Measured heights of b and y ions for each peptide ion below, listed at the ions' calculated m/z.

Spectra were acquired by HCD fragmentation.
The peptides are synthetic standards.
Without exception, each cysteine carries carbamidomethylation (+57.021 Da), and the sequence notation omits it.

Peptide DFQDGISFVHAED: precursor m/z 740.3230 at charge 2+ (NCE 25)
804.352; 100 (y7)
1089.485; 66 (y10)
974.458; 42 (y9)
263.103; 29 (b2)
471.183; 28 (y4)
717.320; 26 (y6)
391.161; 25 (b3)
676.294; 23 (b6)
609.275; 22 (y11²⁺)
570.252; 22 (y5)
563.210; 22 (b5)
506.188; 18 (b4)
917.436; 15 (y8)
1217.543; 10 (y11)
1217.559; 10 (b11)

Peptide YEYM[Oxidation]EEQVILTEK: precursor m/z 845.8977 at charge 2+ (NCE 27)
699.845; 100 (y11²⁺)
293.113; 94 (b2)
490.287; 78 (y4)
377.203; 74 (y3)
1088.583; 71 (y9)
603.371; 47 (y5)
959.541; 40 (y8)
1398.682; 38 (y11)
1235.619; 37 (y10)
830.498; 32 (y7)
456.177; 31 (b3)
702.440; 24 (y6)
276.155; 23 (y2)
603.212; 16 (b4)
618.313; 16 (y10²⁺)
147.113; 15 (y1)
1201.508; 11 (b9)
732.255; 9 (b5)
989.356; 8 (b7)
861.297; 7 (b6)
1527.725; 4 (y12)
1314.592; 3 (b10)
764.366; 2 (y12²⁺)

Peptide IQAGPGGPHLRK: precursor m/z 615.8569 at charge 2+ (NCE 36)
989.564; 100 (y10)
861.505; 51 (y8)
918.527; 49 (y9)
242.150; 46 (b2)
431.256; 23 (y8²⁺)
459.767; 22 (y9²⁺)
495.286; 19 (y10²⁺)
650.410; 12 (y5)
559.315; 11 (y11²⁺)
764.453; 10 (y7)
707.431; 10 (y6)
147.113; 8 (y1)
313.187; 8 (b3)
303.214; 7 (y2)
416.298; 7 (y3)
1117.623; 6 (y11)
382.730; 5 (y7²⁺)
370.208; 2 (b4)
354.219; 2 (y6²⁺)
815.416; 2 (b9)

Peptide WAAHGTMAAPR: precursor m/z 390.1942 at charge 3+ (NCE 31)
414.246; 100 (y4)
703.356; 72 (y7)
420.711; 57 (y8²⁺)
272.172; 50 (y2)
545.286; 40 (y5)
343.209; 38 (y3)
175.119; 27 (y1)
646.334; 23 (y6)
491.748; 11 (y10²⁺)
456.229; 7 (y9²⁺)
840.414; 5 (y8)
624.289; 4 (b6)
136.589; 4 (y2²⁺)
258.124; 2 (b2)
523.241; 2 (b5)
466.220; 2 (b4)
233.614; 2 (b4²⁺)
273.147; 1 (y5²⁺)
312.648; 1 (b6²⁺)
172.108; 1 (y3²⁺)
755.329; 1 (b7)
329.161; 1 (b3)
826.366; 1 (b8)
207.627; 1 (y4²⁺)
911.452; 1 (y9)
378.168; 1 (b7²⁺)

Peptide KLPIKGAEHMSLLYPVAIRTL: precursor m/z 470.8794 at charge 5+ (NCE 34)
573.372; 100 (y5)
653.371; 49 (b12²⁺)
709.913; 48 (b13²⁺)
502.335; 20 (y4)
596.829; 17 (b11²⁺)
672.440; 16 (y6)
389.251; 9 (y3)
242.186; 8 (b2)
385.250; 7 (y7²⁺)
769.493; 7 (y7)
435.916; 5 (b12³⁺)
398.222; 5 (b11³⁺)
132.102; 5 (y1)
791.445; 4 (b14²⁺)
473.611; 3 (b13³⁺)
553.313; 3 (b10²⁺)
487.793; 2 (b9²⁺)
339.239; 2 (b3)
287.190; 1 (y5²⁺)
233.150; 1 (y2)
452.323; 1 (b4)
251.671; 1 (y4²⁺)
369.211; 1 (b10³⁺)
527.966; 1 (b14³⁺)

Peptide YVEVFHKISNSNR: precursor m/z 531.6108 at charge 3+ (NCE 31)
665.847; 100 (y11²⁺)
715.381; 30 (y12²⁺)
551.791; 27 (y9²⁺)
690.353; 25 (y6)
478.257; 22 (y8²⁺)
577.269; 21 (y5)
601.325; 20 (y10²⁺)
818.448; 20 (y7)
263.139; 19 (b2)
175.119; 18 (y1)
552.298; 15 (b9²⁺)
392.182; 7 (b3)
955.507; 6 (y8)
409.728; 6 (y7²⁺)
490.237; 4 (y4)
376.194; 3 (y3)
1102.575; 2 (y9)
491.250; 2 (b4)
1103.588; 1 (b9)